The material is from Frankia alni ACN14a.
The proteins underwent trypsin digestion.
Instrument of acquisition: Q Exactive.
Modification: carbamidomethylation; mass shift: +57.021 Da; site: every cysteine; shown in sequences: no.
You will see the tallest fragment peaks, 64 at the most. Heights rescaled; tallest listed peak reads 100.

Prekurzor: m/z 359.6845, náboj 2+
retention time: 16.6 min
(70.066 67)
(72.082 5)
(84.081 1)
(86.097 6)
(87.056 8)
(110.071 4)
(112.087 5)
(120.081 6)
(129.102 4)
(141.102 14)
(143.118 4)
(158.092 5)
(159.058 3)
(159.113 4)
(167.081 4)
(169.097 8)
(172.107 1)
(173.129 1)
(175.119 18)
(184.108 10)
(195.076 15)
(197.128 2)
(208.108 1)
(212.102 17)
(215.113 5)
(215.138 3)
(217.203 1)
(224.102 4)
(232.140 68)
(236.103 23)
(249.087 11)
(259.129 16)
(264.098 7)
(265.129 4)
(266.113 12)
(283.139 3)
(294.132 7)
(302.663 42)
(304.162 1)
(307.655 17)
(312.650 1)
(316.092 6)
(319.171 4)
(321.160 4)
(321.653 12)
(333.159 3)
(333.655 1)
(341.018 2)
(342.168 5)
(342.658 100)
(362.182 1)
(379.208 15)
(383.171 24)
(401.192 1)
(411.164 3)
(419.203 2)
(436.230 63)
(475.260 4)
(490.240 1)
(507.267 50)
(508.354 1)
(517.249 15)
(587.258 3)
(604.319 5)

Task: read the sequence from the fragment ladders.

The precursor sits at m/z 359.6845 with charge 2+, so the neutral mass is 717.354 Da.

With water plus a proton (19.018) as the starting point, the y ladder from the C-terminus reads:
y1 175.119: +156.101 = R
y2 232.140: +57.021 = G
y3 379.208: +147.068 = F
y4 436.230: +57.022 = G
y5 507.267: +71.037 = A
y6 604.319: +97.052 = P
Last y ion to MH+: 114.04 = N

b ladder (N-terminus first), start = proton (1.007):
b2 212.102: +211.095 = a gap, perhaps N + P
b3 283.139: +71.037 = A

The peptide comes out as NPAGFGR, calculated mass 717.356 Da.

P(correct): 0.99
Assigned peaks: 232.140 -> y2; 70.066 -> imm. P; 436.230 -> y4; 507.267 -> y5; 302.663 -> y6^2; 175.119 -> y1; 212.102 -> b2; 195.076 -> b2-NH3; 379.208 -> y3; 141.102 -> internal-PA-CO; 266.113 -> b3-NH3; 184.108 -> a2; 169.097 -> internal-PA; 87.056 -> a1; 120.081 -> imm. F; 604.319 -> y6; 158.092 -> y1-NH3; 215.113 -> y2-NH3; 112.087 -> imm. R-NH3; 265.129 -> b3-H2O; 283.139 -> b3; 419.203 -> y4-NH3; 362.182 -> y3-NH3; 490.240 -> y5-NH3